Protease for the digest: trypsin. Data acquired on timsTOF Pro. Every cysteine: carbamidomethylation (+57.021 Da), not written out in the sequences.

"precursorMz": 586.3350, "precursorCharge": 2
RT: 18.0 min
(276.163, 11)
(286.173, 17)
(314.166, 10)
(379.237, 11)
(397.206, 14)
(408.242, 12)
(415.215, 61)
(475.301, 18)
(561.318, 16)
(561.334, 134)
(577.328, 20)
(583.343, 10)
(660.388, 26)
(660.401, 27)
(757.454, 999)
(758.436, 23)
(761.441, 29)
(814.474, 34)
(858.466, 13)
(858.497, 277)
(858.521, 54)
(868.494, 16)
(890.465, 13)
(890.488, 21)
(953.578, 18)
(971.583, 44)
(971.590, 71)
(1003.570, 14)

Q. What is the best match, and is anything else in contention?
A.
#1 AEITPVSVVTR	0.99

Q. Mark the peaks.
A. 276.163 = y2, 286.173 = a3, 314.166 = b3, 379.237 = y7++, 397.206 = b4-H2O, 415.215 = b4, 561.334 = y5, 577.328 = p-H2O++, 583.343 = internal-PVSVVT, 660.401 = y6, 757.454 = y7, 858.497 = y8, 953.578 = y9-H2O, 971.590 = y9

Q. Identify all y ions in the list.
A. y2, y5, y6, y7, y8 and y9.